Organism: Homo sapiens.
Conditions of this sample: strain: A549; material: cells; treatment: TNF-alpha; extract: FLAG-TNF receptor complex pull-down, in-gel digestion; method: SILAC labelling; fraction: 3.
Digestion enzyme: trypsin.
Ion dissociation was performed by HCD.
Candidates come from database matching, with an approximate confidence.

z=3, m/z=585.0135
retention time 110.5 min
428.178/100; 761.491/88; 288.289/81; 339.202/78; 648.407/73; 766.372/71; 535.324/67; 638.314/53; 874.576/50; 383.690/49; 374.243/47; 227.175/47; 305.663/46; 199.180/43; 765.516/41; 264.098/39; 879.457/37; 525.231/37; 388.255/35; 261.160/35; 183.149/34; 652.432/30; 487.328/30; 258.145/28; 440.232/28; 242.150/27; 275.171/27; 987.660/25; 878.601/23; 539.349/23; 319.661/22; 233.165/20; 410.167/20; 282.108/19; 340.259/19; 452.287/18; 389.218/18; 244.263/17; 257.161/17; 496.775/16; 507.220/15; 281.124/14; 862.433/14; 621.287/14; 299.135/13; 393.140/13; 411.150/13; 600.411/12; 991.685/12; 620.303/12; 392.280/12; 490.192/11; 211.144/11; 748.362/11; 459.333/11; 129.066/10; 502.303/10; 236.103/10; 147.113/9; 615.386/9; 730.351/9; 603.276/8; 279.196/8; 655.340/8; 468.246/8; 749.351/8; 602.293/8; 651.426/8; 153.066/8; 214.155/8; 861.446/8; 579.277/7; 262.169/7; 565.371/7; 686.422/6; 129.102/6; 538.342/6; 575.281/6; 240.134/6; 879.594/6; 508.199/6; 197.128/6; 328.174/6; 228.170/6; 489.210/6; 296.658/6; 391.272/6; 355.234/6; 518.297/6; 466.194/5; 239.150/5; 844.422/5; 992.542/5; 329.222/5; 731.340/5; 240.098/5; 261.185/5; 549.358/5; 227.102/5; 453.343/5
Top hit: (+42.01)-QQEPIQILLIFLQK (99%)
Modifications: acetylation on the N-terminus | Chemical formula: C83H137N19O22 | Theoretical neutral mass: 1752.0186 Da | Precursor error: +0.1 ppm | Explained intensity: 66% | Backbone bonds with an ion: 12 of 13 | Observed mass: 1752.019 Da | Order taken from the database: Q1-Q2
What each peak is: 129.102: y1-H2O, 147.113: y1, 183.149: int(PI-CO), 199.180: int(IL-CO), 211.144: int(PI), 214.155: int(IQ-CO), 227.102: int(EP), 227.175: int(IL), 233.165: int(IF-CO), 242.150: int(IQ), 257.161: y2-H2O, 258.145: y2-NH3, 261.160: int(IF), 275.171: y2, 281.124: b2-H2O, 282.108: b2-NH3, 299.135: b2, 339.202: int(PIQ), 340.259: int(ILL), 355.234: int(IQI), 374.243: int(LIF), 388.255: y3, 389.218: int(FLQ), 410.167: b3-H2O, 411.150: b3-NH3, 428.178: b3, 452.287: int(PIQI), 453.343: int(ILLI), 468.246: int(QEPI), 487.328: int(LLIF), 502.303: int(IFLQ), 507.220: b4-H2O, 508.199: b4-NH3, 518.297: y4-NH3, 525.231: b4, 535.324: y4, 565.371: int(PIQIL), 620.303: b5-H2O, 621.287: b5-NH3, 638.314: b5, 648.407: y5, 748.362: b6-H2O, 749.351: b6-NH3, 761.491: y6, 766.372: b6, 861.446: b7-H2O, 862.433: b7-NH3, 874.576: y7, 879.457: b7, 987.660: y8, 992.542: b8